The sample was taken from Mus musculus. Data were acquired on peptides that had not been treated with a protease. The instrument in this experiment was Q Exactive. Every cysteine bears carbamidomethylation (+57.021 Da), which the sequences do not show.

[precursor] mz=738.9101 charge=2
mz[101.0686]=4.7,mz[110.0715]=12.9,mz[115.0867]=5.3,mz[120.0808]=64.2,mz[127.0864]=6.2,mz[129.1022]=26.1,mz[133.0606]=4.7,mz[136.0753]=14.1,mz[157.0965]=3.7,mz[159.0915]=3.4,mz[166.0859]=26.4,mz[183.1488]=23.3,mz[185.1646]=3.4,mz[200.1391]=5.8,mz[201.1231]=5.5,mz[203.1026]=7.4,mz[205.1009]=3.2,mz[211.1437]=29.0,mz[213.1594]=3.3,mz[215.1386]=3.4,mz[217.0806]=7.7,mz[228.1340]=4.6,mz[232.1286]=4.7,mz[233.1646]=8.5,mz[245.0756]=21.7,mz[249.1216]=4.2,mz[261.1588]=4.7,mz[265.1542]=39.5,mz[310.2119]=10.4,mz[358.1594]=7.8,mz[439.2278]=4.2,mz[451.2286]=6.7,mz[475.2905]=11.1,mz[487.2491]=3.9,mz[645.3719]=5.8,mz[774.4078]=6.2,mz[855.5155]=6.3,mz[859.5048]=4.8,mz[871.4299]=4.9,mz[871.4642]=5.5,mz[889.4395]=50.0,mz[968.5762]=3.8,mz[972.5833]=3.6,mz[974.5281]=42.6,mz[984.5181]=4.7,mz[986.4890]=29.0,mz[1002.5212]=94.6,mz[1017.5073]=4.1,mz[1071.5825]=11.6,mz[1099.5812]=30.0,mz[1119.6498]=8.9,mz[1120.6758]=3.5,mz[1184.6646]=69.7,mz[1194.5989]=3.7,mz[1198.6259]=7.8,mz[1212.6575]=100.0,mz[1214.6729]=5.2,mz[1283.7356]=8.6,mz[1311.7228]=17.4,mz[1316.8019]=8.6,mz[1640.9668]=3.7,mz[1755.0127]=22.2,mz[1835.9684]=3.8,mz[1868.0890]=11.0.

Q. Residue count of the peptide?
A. Peptide length = 12 residues.

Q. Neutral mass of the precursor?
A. 1475.806 Da, the result of (m/z minus 1.00728) times 2.

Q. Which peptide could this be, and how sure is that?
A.
1) DEIFLRDLPIVF, very high

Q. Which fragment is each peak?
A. 166.0859 -> y1 | 265.1542 -> y2 | 475.2905 -> y4 | 859.5048 -> y7 | 972.5833 -> y8 | 1119.6498 -> y9 | 245.0756 -> b2 | 358.1594 -> b3 | 774.4078 -> b6 | 889.4395 -> b7 | 1002.5212 -> b8 | 1099.5812 -> b9 | 1212.6575 -> b10 | 1311.7228 -> b11 | 871.4299 -> b7-H2O | 984.5181 -> b8-H2O | 217.0806 -> a2 | 974.5281 -> a8 | 1071.5825 -> a9 | 1184.6646 -> a10 | 1283.7356 -> a11 | 183.1488 -> int. LP-CO | 185.1646 -> int. IV-CO | 211.1437 -> int. LP | 213.1594 -> int. IV | 233.1646 -> int. IF-CO | 261.1588 -> int. IF | 310.2119 -> int. PIV | 120.0808 -> F immonium

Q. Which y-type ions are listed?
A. y1, y2, y4, y7, y8 and y9.

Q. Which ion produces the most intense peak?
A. It is b10 at m/z 1212.6575: the first 10 residues (DEIFLRDLPI), charge 1+.

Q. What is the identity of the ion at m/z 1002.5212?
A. m/z 1002.5212 = b8; the first 8 residues (DEIFLRDL), charge 1+.

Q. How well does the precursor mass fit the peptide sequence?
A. Error +2.2 ppm vs. calculated m/z 738.9085.